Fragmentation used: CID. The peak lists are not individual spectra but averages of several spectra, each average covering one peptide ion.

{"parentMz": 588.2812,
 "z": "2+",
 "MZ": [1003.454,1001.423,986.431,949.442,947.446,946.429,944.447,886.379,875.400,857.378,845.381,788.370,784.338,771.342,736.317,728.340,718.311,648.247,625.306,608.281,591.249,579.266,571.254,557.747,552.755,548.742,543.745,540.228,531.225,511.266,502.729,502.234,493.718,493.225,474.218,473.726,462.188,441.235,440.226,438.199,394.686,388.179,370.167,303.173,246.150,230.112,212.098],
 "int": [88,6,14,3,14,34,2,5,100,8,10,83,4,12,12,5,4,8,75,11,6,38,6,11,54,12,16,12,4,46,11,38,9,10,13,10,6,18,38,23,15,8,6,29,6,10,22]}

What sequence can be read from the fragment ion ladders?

The precursor has m/z 588.2812 and charge 2+, which gives a neutral mass of 1174.548 Da.

Reading the y ions from the C-terminus, with water plus a proton (19.018) as the start:
y2 246.150: +227.132 = a gap that could be A + R, or L/I + N, or Q + V
y3 303.173: +57.023 = G
y4 440.226: +137.053 = H
y5 511.266: +71.040 = A
y6 625.306: +114.040 = N
y7 788.370: +163.064 = Y
y8 875.400: +87.030 = S
y9 946.429: +71.029 = A
y10 1003.454: +57.025 = G
What is left from the last y ion to MH+: 172.10 = a gap that could be A + T

b ions in order from the N-terminus, measured from a proton (1.007):
b 230.112: +229.105 = a gap that could be Q + T
b 388.179: +158.067 = a gap that could be A + S, or G + T
b 736.317: +348.138 = a gap (residues unknown)
b 1001.423: +265.106 = a gap that could be H + Q
How far from the last b ion to MH+ minus water? 156.12 = R

The complement of y 246.150 lies 71.01 from b 1001.423: A

Putting the steps together: [172.10 Da]GASYNAHGAR. This is not a full sequence.

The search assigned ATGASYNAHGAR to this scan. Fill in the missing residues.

The gap of 172.10 is AT, calculated 172.085.
Whole peptide: calculated 1174.548 Da, measured 1174.548.

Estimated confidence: 99%
Labelled peaks: 246.150 y2, 303.173 y3, 440.226 y4, 511.266 y5, 625.306 y6, 788.370 y7, 394.686 y7^2+, 875.400 y8, 438.199 y8^2+, 946.429 y9, 473.726 y9^2+, 1003.454 y10, 502.234 y10^2+, 552.755 y11^2+, 230.112 b3, 388.179 b5, 736.317 b8, 1001.423 b11, 608.281 y6-NH3, 771.342 y7-NH3, 857.378 y8-H2O, 986.431 y10-NH3, 493.225 y10-H2O^2+, 493.718 y10-NH3^2+, 543.745 y11-H2O^2+, 212.098 b3-H2O, 370.167 b5-H2O, 648.247 b7-NH3, 718.311 b8-H2O, 579.266 precursor-H2O^2+, 441.235 y4 iso1, 502.729 y10^2+ iso1, 947.446 y9 iso1